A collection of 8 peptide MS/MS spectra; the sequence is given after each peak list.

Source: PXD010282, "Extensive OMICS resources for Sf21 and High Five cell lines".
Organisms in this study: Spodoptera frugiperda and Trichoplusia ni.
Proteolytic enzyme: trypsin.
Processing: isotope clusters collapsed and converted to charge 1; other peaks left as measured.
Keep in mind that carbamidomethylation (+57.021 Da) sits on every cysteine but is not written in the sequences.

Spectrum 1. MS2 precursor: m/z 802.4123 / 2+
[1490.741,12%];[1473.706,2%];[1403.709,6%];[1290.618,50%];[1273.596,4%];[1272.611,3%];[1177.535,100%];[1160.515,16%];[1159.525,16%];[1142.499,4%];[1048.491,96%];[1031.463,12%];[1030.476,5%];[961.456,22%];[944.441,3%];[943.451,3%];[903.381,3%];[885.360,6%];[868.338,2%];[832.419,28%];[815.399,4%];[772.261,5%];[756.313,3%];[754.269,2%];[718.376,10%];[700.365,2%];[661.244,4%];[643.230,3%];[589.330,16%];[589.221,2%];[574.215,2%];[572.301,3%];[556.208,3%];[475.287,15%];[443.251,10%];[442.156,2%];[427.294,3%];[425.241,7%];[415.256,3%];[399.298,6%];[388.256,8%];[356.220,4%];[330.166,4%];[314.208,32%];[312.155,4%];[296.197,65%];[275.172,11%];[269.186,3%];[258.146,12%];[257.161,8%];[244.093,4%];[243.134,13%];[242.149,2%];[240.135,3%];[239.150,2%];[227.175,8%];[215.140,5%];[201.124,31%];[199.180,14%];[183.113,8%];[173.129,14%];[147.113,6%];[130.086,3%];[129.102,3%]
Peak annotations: y1 +K = 147.113, y2 +Q = 275.172, y3 +I = 388.256, y4 +S = 475.287, y5 +N = 589.330, y6 +E = 718.376, y7 +N = 832.419, y8 +E = 961.456, y9 +S = 1048.491, y10 +E = 1177.535, y11 +L = 1290.618, y12 +L = 1403.709, y13 +S = 1490.741, b2 +IS = 201.124, b3 +L = 314.208, b4 +L = 427.294, y1-H2O = 129.102, y1-NH3 = 130.086, y2-H2O = 257.161, y2-NH3 = 258.146, y5-NH3 = 572.301, y6-H2O = 700.365, y8-H2O = 943.451, y8-NH3 = 944.441, y9-H2O = 1030.476, y9-NH3 = 1031.463, y10-H2O = 1159.525, y10-NH3 = 1160.515, y11-H2O = 1272.611, y11-NH3 = 1273.596, y13-NH3 = 1473.706, b2-H2O = 183.113, b3-H2O = 296.197, a2 = 173.129, a4 = 399.298, int LL-CO = 199.180, int LE-CO = 215.140, int LL = 227.175, int IQ = 242.149, int LE = 243.134, int EN = 244.093, int LES-H2O = 312.155, int LES = 330.166, int LLE = 356.220, int SLLE = 443.251
Assignment: ISLLESENENSIQK [99%]
Theoretical neutral mass: 1602.8101 Da
Bonds covered: 13 of 13
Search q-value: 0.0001
Residues whose order the peaks leave open: none

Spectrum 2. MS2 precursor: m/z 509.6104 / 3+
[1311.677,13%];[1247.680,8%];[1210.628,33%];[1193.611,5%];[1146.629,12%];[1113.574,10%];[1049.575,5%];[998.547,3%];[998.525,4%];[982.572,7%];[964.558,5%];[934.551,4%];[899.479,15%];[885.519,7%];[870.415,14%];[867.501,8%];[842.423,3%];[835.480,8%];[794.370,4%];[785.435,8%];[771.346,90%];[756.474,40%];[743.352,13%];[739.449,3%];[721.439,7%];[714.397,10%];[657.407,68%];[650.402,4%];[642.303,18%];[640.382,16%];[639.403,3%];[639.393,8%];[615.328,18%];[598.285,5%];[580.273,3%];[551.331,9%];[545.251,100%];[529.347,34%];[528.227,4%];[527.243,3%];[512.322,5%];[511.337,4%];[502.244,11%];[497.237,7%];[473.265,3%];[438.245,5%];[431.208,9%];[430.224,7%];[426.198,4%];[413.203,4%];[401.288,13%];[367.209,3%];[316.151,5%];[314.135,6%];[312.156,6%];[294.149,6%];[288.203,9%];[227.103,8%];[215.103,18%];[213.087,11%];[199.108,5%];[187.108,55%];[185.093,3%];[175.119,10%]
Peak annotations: y1 +R = 175.119, y2 +L = 288.203, y3 +I = 401.288, y4 +Q = 529.347, y5 +Q = 657.407, y6 +V = 756.474, y7 +E = 885.519, y8 +P = 982.572, b4 = 430.224, b5 +D = 545.251, b6 +P = 642.303, b7 +E = 771.346, b8 +V = 870.415, y4-H2O = 511.337, y4-NH3 = 512.322, y5-NH3 = 640.382, y6-NH3 = 739.449, y7-H2O = 867.501, y8-H2O = 964.558, b5-H2O = 527.243, b5-NH3 = 528.227, a7 = 743.352, a8 = 842.423, int DP-CO = 185.093, int PE-CO = 199.108, int DP = 213.087, int PE = 227.103
Assignment: RAMADPEVQQILR [99%]
Theoretical neutral mass: 1525.8035 Da
Bonds covered: 9 of 12
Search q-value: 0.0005
Residues whose order the peaks leave open: R1-A4

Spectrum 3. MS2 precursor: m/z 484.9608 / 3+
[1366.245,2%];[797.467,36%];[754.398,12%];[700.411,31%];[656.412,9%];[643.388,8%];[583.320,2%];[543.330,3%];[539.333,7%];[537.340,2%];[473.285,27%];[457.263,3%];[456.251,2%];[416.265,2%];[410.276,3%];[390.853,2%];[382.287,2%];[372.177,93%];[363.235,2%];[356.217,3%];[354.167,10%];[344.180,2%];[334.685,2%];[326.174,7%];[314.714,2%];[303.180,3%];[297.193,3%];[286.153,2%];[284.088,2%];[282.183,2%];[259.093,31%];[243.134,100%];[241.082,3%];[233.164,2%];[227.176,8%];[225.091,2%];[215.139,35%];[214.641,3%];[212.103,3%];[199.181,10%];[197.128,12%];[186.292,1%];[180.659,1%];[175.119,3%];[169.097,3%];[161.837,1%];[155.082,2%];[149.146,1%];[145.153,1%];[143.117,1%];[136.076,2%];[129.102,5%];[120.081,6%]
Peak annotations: y1 +R = 175.119, y3 +GA = 303.180, y4 +L = 416.265, y5 +G = 473.285, y7 +GL = 643.388, y8 +G = 700.411, y9 +P = 797.467, b5 = 543.330, b6 +I = 656.412, y3-NH3 = 286.153, y5-NH3 = 456.251, int PGG = 212.103, int PAI = 282.183, int KPA = 297.193, int KPAI = 410.276, F immonium = 120.081
Assignment: FVKPAIPGGLGLGAR [99%]
Theoretical neutral mass: 1451.8613 Da
Bonds covered: 8 of 14
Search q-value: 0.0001
Residues whose order the peaks leave open: F1-A5, G9-L10, G13-A14

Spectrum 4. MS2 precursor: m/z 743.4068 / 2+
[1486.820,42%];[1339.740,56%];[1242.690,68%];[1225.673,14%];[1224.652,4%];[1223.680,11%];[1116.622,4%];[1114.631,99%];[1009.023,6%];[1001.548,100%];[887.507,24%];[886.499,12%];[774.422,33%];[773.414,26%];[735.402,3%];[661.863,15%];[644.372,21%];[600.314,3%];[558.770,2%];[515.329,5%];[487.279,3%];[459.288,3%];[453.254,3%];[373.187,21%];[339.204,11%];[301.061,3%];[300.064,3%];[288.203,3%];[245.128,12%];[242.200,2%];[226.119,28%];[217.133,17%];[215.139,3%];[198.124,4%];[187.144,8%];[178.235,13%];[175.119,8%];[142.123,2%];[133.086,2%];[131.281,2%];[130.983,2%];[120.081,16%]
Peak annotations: y1 +R = 175.119, y2 +L = 288.203, y4 +LN = 515.329, y5 +E = 644.372, y6 +E = 773.414, y7 +I = 886.499, b2 +FP = 245.128, b3 +Q = 373.187, b5 +LN = 600.314, y10-H2O = 1223.680, y10-NH3 = 1224.652, a2 = 217.133, int PQL = 339.204, F immonium = 120.081
Assignment: FPQLNIEELNLR [99%]
Theoretical neutral mass: 1484.7987 Da
Bonds covered: 8 of 11
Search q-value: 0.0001
Residues whose order the peaks leave open: F1-P2, L4-N5, L9-N10

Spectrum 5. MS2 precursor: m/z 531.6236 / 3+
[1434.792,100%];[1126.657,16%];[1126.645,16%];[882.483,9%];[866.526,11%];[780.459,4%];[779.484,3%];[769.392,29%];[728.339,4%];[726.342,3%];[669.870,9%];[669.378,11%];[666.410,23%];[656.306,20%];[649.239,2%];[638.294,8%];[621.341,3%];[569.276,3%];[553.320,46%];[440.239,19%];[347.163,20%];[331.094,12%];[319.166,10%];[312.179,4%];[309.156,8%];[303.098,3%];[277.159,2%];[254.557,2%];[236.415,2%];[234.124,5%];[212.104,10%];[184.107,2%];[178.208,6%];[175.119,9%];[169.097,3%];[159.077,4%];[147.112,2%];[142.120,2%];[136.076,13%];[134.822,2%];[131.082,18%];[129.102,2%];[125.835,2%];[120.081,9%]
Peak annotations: y1 +R = 175.119, y2 +H = 312.179, y3 +Q = 440.239, y4 +L = 553.320, y4^2 = 277.159, y5 +I = 666.410, y6 +I = 779.484, y7 +S = 866.526, y9 +PY = 1126.645, y11^2 +PN = 669.378, y12 +P = 1434.792, b2 +SA = 159.077, a2 = 131.082, int AP = 169.097, int PN-CO = 184.107, int PN = 212.104, int PPN = 309.156, int PPNPY = 569.276, int PPNPYS = 656.306, Y immonium = 136.076
Assignment: SAPPNPYSIILQHR [99%]
Theoretical neutral mass: 1591.8471 Da
Bonds covered: 10 of 13
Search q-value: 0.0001
Residues whose order the peaks leave open: S1-A2, P4-N5, P6-Y7

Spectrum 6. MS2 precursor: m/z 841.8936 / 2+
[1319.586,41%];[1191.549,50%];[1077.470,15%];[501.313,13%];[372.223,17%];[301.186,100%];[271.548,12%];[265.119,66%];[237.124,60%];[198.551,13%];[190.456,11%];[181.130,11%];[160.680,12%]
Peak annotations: y4 = 501.313, y10 = 1191.549, y11 +Q = 1319.586, b2 +TY = 265.119, a2 = 237.124
Assignment: TYVQNMESNDTRPK [90%]
Theoretical neutral mass: 1681.7730 Da
Bonds covered: 4 of 13
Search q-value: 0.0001
Residues whose order the peaks leave open: T1-Y2, N5-D10, T11-K14

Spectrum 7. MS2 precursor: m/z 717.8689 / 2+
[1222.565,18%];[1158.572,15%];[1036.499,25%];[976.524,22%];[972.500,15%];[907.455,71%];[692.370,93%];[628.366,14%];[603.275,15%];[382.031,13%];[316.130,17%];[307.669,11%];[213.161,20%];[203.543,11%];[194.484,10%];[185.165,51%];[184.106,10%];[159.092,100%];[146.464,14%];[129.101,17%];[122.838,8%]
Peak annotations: y6 = 692.370, y8 +NT = 907.455, y9 +E = 1036.499, y10 +W = 1222.565, b2 +VI = 213.161, y1-H2O = 129.101, y6-CH4SO = 628.366, y9-CH4SO = 972.500, y10-NH3^2 = 603.275, a2 = 185.165, int WE = 316.130, W immonium = 159.092
Assignment: VIWENTPSTM[+15.9949]IK [90%]
Theoretical neutral mass: 1433.7225 Da
Bonds covered: 4 of 11
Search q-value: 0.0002
Residues whose order the peaks leave open: V1-I2, N5-T6, P7-K12

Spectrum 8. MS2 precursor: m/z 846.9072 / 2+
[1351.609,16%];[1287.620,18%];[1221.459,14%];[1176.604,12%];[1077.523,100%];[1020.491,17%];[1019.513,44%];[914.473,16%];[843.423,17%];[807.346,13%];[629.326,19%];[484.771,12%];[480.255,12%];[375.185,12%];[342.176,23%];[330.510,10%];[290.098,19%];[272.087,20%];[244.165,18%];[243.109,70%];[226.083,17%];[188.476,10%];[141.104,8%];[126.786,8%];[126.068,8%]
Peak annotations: y2 +PK = 244.165, y6 = 629.326, y8 +VD = 843.423, y9 +A = 914.473, y10 +Y = 1077.523, y11 +V = 1176.604, b3 +SSD = 290.098, b3-H2O = 272.087
Assignment: SSDINVYAVDAAENPK [90%]
Theoretical neutral mass: 1691.8002 Da
Bonds covered: 7 of 15
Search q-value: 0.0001
Residues whose order the peaks leave open: S1-D3, I4-N5, V9-D10, A11-N14, P15-K16